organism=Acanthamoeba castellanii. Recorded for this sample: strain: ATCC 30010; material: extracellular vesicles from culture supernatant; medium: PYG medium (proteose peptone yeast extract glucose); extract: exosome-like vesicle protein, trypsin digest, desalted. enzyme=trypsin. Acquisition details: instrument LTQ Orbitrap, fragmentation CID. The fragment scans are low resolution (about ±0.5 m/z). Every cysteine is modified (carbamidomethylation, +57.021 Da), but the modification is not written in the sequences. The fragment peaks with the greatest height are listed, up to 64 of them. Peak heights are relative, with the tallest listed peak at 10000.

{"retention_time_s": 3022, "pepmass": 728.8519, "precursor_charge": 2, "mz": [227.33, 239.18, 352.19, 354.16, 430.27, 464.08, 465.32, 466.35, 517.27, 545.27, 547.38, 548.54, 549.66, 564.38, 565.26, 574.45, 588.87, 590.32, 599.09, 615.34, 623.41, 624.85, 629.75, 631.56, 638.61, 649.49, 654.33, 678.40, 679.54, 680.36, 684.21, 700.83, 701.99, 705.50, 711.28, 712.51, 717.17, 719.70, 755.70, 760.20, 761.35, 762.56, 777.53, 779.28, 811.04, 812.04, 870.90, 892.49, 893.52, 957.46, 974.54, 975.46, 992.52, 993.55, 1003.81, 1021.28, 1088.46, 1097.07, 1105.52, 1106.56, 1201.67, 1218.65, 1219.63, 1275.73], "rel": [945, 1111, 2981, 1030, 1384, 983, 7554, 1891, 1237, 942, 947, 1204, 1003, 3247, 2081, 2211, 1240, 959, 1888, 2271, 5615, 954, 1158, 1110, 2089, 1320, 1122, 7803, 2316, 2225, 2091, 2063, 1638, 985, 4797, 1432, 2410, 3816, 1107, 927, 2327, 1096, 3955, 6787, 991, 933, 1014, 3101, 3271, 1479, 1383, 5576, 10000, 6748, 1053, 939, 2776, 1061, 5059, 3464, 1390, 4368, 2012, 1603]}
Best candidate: GEYNTDVNVIIGY - high, 99%
Calculated monoisotopic mass: 1455.6882 Da | Mass error: +0.7 ppm | Share of listed intensity explained: 63% | Bonds covered: 9 of 12 | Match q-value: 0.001 | Protein match: Carboxylic ester hydrolase (ACA1_183640, L8H9L6) | Location: 312-324 | Protein's organism: Acanthamoeba castellanii | Peptide ends: one end was not made by the enzyme | Order not fixed by the main ion series: G1-N4
Peak assignments:
y2 239.18
y3 352.19
b4 464.08
y4 465.32
y4 iso1 466.35
y5-NH3 or b5-H2O 547.38
y5 564.38
b5 565.26
y6 678.40
y6 iso1 679.54
parent-H2O²⁺ 719.70
b7-H2O 761.35
y7 777.53
b7 779.28
y8 892.49
b8 893.52
b9-H2O 974.54
b9-NH3 975.46
b9 992.52
y9 993.55
b10-NH3 1088.46
b10 1105.52
b10 iso1 1106.56
b11-NH3 1201.67
b11 1218.65
b11 iso1 1219.63
b12 1275.73